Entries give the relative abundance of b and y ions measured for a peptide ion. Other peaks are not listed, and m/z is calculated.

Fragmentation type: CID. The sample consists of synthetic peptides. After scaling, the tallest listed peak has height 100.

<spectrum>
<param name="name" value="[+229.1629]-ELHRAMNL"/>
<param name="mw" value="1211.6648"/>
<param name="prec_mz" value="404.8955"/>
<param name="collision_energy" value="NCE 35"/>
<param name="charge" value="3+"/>
<mz>541.2924 484.2709 427.7369 359.2128 383.2321 132.1019 246.1448 305.1815 371.1949 377.1853 418.7506 472.2969 604.3235</mz>
<intensity>100.0 22.7 18.2 13.6 13.6 6.8 4.5 4.5 4.5 4.5 4.5 4.5 4.5</intensity>
<ion>"b7^2" "b6^2" "y7^2" "b1" "b4^2" "y1" "y2" "b3^2" "y6^2" "y3" "b5^2" "b2" "y5"</ion>
</spectrum>

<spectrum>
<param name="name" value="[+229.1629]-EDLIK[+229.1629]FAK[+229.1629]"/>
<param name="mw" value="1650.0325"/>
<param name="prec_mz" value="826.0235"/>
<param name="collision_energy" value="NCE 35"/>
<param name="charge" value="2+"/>
<mz>589.4073 474.2397 951.6392 1177.8073 646.9208 594.3813 1057.6658 587.3238 700.4079 376.2757 1275.7712 447.3128 1064.7233 1204.7341 638.3893 1292.8342 359.2128 602.8707 476.3232 529.3365 532.8652</mz>
<intensity>100.0 50.0 40.0 39.0 35.0 29.0 24.0 22.0 22.0 19.0 17.0 15.0 15.0 15.0 13.0 13.0 10.0 10.0 9.0 6.0 5.0</intensity>
<ion>"y6^2" "b2" "y4" "y6" "y7^2" "y3" "b5" "b3" "b4" "y1" "b7" "y2" "y5" "b6" "b7^2" "y7" "b1" "b6^2" "y4^2" "b5^2" "y5^2"</ion>
</spectrum>

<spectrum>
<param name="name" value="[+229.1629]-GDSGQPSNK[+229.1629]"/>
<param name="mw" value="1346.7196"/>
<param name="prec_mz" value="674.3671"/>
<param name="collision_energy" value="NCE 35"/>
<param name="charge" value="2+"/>
<mz>946.5155 402.2186 546.2721 376.2757 859.4835 490.3187 577.3507 972.4584 489.2506 473.7614 858.4155 1061.5425 287.1917 802.4620 401.7346 531.2749 430.2454 771.3834</mz>
<intensity>100.0 99.0 33.0 28.0 23.0 20.0 19.0 17.0 16.0 10.0 10.0 8.0 7.0 6.0 4.0 3.0 2.0 2.0</intensity>
<ion>"y7" "b2" "b4" "y1" "y6" "y2" "y3" "b8" "b3" "y7^2" "b7" "y8" "b1" "y5" "y5^2" "y8^2" "y6^2" "b6"</ion>
</spectrum>

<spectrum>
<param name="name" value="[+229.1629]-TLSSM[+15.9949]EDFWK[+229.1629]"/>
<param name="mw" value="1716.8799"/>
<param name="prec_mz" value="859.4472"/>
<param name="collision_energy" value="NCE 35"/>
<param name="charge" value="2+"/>
<mz>709.4235 1009.4709 376.2757 444.3019 824.4504 1274.5924 562.3550 531.3340 953.4930 1342.6187 331.2179 894.4440 1187.5604 1156.5393 618.3660 1387.6765 765.4014 1100.5284 594.2839</mz>
<intensity>100.0 54.0 23.0 23.0 21.0 16.0 15.0 12.0 12.0 10.0 9.0 9.0 9.0 8.0 7.0 5.0 3.0 3.0 2.0</intensity>
<ion>"y3" "b7" "y1" "b2" "y4" "y8" "y2" "b3" "y5" "b9" "b1" "b6" "y7" "b8" "b4" "y9" "b5" "y6" "y7^2"</ion>
</spectrum>

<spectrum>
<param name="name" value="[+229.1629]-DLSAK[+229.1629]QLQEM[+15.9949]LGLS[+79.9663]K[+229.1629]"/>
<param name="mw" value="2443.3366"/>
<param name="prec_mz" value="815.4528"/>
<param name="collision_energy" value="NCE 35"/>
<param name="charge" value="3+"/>
<mz>736.4297 866.4894 615.8038 376.2757 671.9084 951.5422 895.0001 607.8791 672.3458 713.3796 1471.8521 551.3370 616.3503 345.1971 1050.5807 973.4991 1035.0414 487.3078 458.2812 543.2741 545.3132 551.7745 826.4637 994.0386 1102.5416 1214.7509 656.3582 915.0040 1101.6669 1342.8094 272.1407 328.6827 413.7355 950.5226 1230.6002 1343.6843</mz>
<intensity>100.0 68.0 50.0 42.0 36.0 34.0 30.0 29.0 26.0 25.0 24.0 20.0 20.0 18.0 14.0 13.0 12.0 11.0 9.0 9.0 9.0 8.0 8.0 8.0 7.0 7.0 6.0 6.0 5.0 4.0 3.0 3.0 2.0 2.0 2.0 2.0</intensity>
<ion>"b9^2" "b11^2" "y8^2" "y1" "b8^2" "b13^2" "b12^2" "b7^2" "y9^2" "y4" "b9" "b6^2" "b4" "b1" "y14^2" "y6" "b14^2" "b5^2" "b2" "y2" "b3" "y7^2" "y5" "y13^2" "y7" "b7" "y3" "y11^2" "b6" "b8" "y2^2" "y3^2" "y5^2" "y12^2" "y8" "y9"</ion>
</spectrum>

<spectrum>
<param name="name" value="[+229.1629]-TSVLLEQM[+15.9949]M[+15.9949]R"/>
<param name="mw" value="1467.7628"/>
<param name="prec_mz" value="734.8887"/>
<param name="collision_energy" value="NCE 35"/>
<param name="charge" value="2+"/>
<mz>872.5291 630.4024 517.3184 743.4865 597.2484 952.4590 1000.5876 469.1898 331.2179 418.2499 839.3750 1138.5594 1147.6230 726.2909 1051.5275 1294.6584 322.1544</mz>
<intensity>100.0 58.0 48.0 41.0 34.0 23.0 23.0 21.0 19.0 19.0 17.0 16.0 11.0 7.0 7.0 5.0 2.0</intensity>
<ion>"b6" "b4" "b3" "b5" "y4" "y7" "b7" "y3" "b1" "b2" "y6" "y9" "b8" "y5" "y8" "b9" "y2"</ion>
</spectrum>

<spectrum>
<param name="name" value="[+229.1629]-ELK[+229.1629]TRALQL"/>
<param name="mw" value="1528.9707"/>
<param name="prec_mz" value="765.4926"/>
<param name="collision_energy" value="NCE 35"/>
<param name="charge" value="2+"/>
<mz>699.9453 586.3898 701.4304 635.9160 543.8554 1171.7725 579.3740 359.2128 829.5547 1058.6884 600.3828 472.2969 529.8478 930.6024 444.2816 1270.8247 1086.7035</mz>
<intensity>100.0 39.0 35.0 26.0 22.0 12.0 10.0 8.0 8.0 7.0 6.0 4.0 4.0 3.0 2.0 2.0 1.0</intensity>
<ion>"b8^2" "y8^2" "y6" "b7^2" "b5^2" "y8" "b6^2" "b1" "b3" "y7" "y5" "b2" "y7^2" "b4" "y4" "b7" "b5"</ion>
</spectrum>

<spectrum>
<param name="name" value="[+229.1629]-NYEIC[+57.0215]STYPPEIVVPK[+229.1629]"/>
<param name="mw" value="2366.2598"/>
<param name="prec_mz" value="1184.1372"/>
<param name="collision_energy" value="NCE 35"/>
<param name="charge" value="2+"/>
<mz>1107.6975 473.3285 1260.5768 1097.5134 1894.9458 636.3190 572.3969 909.4338 749.4031 996.4658 1270.7609 1795.8774 635.8840 376.2757 671.4653 784.5494 1010.6448 1618.8712 1458.8406 1696.8090 507.2765 1371.8085 1583.7250 554.3524 913.5920 1357.6295 1731.9552 1012.5342 344.2131</mz>
<intensity>100.0 93.0 88.0 29.0 27.0 22.0 18.0 15.0 14.0 12.0 11.0 11.0 10.0 9.0 8.0 6.0 6.0 6.0 5.0 5.0 4.0 4.0 4.0 3.0 3.0 3.0 3.0 2.0 1.0</intensity>
<ion>"y8" "y2" "b8" "b7" "b14" "b3" "y3" "b5" "b4" "b6" "y9" "b13" "y9^2" "y1" "y4" "y5" "y7" "y12" "y11" "b12" "b2" "y10" "b11" "y8^2" "y6" "b9" "y13" "y15^2" "b1"</ion>
</spectrum>

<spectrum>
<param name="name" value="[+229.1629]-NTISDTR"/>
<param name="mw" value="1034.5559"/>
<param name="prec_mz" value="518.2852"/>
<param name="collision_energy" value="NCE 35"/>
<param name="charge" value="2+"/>
<mz>760.4039 276.1666 175.1190 344.2131 445.2608 478.2256 558.3448 645.3769 861.4515</mz>
<intensity>100.0 71.0 3.0 2.0 2.0 2.0 2.0 2.0 2.0</intensity>
<ion>"b5" "y2" "y1" "b1" "b2" "y4" "b3" "b4" "b6"</ion>
</spectrum>

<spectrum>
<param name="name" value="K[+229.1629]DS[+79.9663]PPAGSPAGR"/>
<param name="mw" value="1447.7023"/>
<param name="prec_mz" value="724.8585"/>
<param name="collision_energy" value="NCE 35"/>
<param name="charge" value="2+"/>
<mz>809.4265 473.2921 976.4248 640.2905 609.2919 544.2838 712.3737 400.2303 487.2623 615.3209 905.4331 525.2469</mz>
<intensity>100.0 29.0 15.0 10.0 5.0 4.0 3.0 2.0 2.0 2.0 2.0 1.0</intensity>
<ion>"y9" "b2" "y10" "b3" "b10^2" "y6" "y8" "y4" "y5" "y7" "b6" "b8^2"</ion>
</spectrum>

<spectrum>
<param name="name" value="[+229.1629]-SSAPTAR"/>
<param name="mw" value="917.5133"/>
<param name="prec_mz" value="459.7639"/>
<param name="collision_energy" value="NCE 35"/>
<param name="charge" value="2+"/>
<mz>744.4089 475.2714 673.3718 175.1190 444.2565 602.3256 317.2022 404.2343 515.2936 246.1561 258.1505 222.6319 572.3242</mz>
<intensity>100.0 81.0 66.0 64.0 57.0 44.0 34.0 32.0 22.0 9.0 8.0 6.0 5.0</intensity>
<ion>"b6" "b3" "b5" "y1" "y4" "y6" "b1" "b2" "y5" "y2" "y5^2" "y4^2" "b4"</ion>
</spectrum>

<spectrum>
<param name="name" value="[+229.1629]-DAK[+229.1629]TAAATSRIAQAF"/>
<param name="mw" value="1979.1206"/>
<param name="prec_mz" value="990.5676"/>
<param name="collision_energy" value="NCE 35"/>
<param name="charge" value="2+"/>
<mz>818.4726 872.5095 908.0281 893.4839 808.4802 1207.6429 716.4196 773.4922 964.5211 1035.5582 1106.5953 945.5770 1087.6511 1635.9380 345.1971 772.9617 782.9540 792.4363 1016.6141 544.3292 874.5399 594.8531 1188.6989 1564.9009</mz>
<intensity>100.0 21.0 18.0 9.0 8.0 8.0 6.0 6.0 5.0 5.0 5.0 4.0 4.0 4.0 3.0 3.0 3.0 3.0 3.0 2.0 2.0 1.0 1.0 1.0</intensity>
<ion>"y14^2" "b13^2" "b14^2" "y8" "b12^2" "y12" "b10^2" "b3" "y9" "y10" "y11" "b5" "b7" "y14" "b1" "b11^2" "y13^2" "y7" "b6" "b7^2" "b4" "b8^2" "b8" "y13"</ion>
</spectrum>